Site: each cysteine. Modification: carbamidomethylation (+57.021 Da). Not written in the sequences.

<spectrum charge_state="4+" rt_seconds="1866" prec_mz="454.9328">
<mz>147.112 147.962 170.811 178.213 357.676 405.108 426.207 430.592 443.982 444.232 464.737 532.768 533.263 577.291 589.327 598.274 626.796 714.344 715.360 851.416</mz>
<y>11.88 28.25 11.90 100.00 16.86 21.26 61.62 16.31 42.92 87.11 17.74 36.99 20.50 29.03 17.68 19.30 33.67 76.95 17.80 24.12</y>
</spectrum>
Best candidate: CEDCGMNVHHK(+114.04)CR [99%]
Molecular formula: C68H109N27O24S4 | Calculated mass: 1815.7022 Da | Mass error: -0.0 ppm | Bonds covered: 7 of 12 | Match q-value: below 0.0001 | From protein: Protein kinase C delta type (PRKCD, Q05655) | Observed mass: 1815.702 Da | Order taken from the database: C1-D3, N7-V8, K11-R13
Fragment matches:
357.676: y4 2+
405.108: b3
426.207: y5 2+
532.768: y7 2+
577.291: y3
598.274: y8 2+
626.796: y9 2+
714.344: y4
851.416: y5

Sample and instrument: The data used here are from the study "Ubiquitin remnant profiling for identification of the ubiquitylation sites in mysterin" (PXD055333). Taxon: Homo sapiens. Sample details: strain: HEK293T; material: cells; genotype: mysterin RING finger mutant (H4014N) overexpression; extract: K-ε-GG ubiquitin remnant peptide enrichment. Protein digestion was performed with trypsin. Instrument: Orbitrap Fusion Lumos (fragmentation by HCD).